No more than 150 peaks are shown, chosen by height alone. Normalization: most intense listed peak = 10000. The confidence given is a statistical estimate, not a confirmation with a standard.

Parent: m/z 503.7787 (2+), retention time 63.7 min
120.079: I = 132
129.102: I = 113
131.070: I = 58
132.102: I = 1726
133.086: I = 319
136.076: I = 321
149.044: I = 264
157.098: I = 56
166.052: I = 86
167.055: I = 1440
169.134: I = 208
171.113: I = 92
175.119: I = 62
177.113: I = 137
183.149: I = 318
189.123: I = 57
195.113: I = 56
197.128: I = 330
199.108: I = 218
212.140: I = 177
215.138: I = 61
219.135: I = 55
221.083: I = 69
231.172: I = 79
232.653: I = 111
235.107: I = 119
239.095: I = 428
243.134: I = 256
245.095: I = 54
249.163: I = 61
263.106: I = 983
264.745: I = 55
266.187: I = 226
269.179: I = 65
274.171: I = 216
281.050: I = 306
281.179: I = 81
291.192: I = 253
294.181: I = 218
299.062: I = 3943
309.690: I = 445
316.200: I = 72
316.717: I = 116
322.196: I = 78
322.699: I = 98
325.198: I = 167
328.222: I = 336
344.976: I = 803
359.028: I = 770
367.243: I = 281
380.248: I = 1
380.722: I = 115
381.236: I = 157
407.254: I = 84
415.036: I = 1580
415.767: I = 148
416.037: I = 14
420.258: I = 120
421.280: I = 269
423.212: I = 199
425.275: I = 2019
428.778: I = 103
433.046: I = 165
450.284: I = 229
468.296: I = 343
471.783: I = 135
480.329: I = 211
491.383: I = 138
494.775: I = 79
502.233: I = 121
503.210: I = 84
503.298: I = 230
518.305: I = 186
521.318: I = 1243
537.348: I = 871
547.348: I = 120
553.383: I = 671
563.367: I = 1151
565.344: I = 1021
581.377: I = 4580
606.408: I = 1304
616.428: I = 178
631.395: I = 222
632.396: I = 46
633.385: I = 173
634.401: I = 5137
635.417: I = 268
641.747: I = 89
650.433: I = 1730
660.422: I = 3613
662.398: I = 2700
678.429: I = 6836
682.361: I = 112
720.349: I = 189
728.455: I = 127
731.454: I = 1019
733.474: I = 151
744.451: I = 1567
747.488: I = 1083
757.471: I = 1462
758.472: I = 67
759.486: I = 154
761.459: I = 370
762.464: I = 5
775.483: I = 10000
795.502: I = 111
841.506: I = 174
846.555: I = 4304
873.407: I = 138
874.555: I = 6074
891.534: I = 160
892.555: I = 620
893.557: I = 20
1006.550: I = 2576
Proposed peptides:
  APRPPPKPM[Oxidation] (confidence 0.35)
  CQPPRPPVL (confidence 0.15)
  CPQPRPPVL (confidence 0.05)
Observed mass: 1005.543 Da
Ions assigned for the leading candidate:
1006.550 prec
744.451 b7
263.106 y2
199.108 y2-CH4SO
841.506 b8
325.198 b3
682.361 y6
166.052 y1
494.775 prec-H2O++
245.095 y2-H2O

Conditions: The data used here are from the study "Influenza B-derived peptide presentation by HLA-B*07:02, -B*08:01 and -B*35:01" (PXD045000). The sample comes from Homo sapiens. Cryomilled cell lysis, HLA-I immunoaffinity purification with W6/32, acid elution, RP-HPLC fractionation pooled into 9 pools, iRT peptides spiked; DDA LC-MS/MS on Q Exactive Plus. Take into account that no protease digestion was applied to these peptides.